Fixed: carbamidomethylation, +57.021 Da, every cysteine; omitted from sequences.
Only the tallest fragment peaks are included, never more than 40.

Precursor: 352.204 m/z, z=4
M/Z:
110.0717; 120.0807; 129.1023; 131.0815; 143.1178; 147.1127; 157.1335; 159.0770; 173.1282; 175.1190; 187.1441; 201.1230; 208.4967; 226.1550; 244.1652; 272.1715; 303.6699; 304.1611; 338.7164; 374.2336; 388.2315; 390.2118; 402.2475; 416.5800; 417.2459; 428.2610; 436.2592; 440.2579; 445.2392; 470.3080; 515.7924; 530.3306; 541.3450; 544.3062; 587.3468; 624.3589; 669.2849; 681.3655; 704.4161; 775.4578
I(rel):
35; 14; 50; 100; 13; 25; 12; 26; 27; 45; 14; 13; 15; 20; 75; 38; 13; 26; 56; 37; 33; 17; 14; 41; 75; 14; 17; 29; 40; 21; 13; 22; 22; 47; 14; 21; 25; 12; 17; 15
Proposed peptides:
* SASIRIPHVSNPK, 0.99
Modified residues: none | Formula: C61H104N20O18 | Matched intensity: 49% | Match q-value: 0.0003 | Precursor neutral mass: 1404.787 Da
Fragment annotation:
110.0717 Imm-H
129.1023 y1-H2O
131.0815 a2
147.1127 y1
159.0770 b2
226.1550 y2-H2O
244.1652 y2
416.5800 y11 3+
428.2610 internal ASIR
440.2579 y12 3+
445.2392 y4
470.3080 internal SIRI
515.7924 b10-H2O 2+
544.3062 y5
624.3589 y11 2+
681.3655 y6

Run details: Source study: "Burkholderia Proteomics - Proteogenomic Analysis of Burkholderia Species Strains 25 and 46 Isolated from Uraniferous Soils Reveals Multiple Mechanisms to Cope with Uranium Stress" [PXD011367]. The sample derives from Burkholderia sp. H5.7(2011). Experimental condition: strain: SRS-46; genome: SAMN08567954; material: cells; treatment: uranyl nitrate; dose: 1000 µM uranium; time: 1 day; medium: 4 M medium with 0.04% yeast extract. Peptides were generated by digestion with trypsin. Mass spectrometer: Q Exactive.